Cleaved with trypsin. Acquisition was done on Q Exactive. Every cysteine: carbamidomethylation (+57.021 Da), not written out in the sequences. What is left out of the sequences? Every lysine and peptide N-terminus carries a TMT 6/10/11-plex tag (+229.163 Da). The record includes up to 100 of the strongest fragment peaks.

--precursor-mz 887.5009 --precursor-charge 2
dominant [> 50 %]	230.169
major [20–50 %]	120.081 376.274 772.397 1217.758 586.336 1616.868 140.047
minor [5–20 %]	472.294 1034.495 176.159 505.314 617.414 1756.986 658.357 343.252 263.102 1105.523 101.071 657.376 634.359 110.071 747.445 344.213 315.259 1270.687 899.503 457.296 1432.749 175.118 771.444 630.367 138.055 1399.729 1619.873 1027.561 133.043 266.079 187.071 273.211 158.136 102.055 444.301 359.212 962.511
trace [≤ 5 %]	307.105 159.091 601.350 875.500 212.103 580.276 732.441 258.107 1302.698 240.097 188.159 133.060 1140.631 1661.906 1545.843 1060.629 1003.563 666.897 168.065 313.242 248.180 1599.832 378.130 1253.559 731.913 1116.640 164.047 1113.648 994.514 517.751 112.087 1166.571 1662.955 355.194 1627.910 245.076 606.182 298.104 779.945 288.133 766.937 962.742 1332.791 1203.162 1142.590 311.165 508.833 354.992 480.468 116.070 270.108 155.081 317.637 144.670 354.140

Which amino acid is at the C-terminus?
Lysine [K].

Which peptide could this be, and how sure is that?
LEGELQQIEEK, 99%

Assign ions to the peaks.
| m/z | ion |
|---|---|
| 101.07 | imm Q |
| 102.06 | imm E |
| 230.17 | cleaved tag |
| 315.26 | a1 |
| 343.25 | b1 |
| 376.27 | y1 |
| 444.30 | a2 |
| 472.29 | b2 |
| 505.31 | y2 |
| 630.37 | a4 |
| 634.36 | y3 |
| 658.36 | b4 |
| 747.45 | y4 |
| 771.44 | b5 |
| 875.50 | y5 |
| 899.50 | b6 |
| 1003.56 | y6 |
| 1027.56 | b7 |
| 1116.64 | y7 |
| 1140.63 | b8 |
| 1302.70 | y9 |

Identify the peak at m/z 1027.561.
m/z 1027.561 is identified as b7, representing the first 7 residues (LEGELQQ), charge 1+.

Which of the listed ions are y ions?
y1, y2, y3, y4, y5, y6, y7 and y9.

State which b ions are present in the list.
b1, b2, b4, b5, b6, b7 and b8.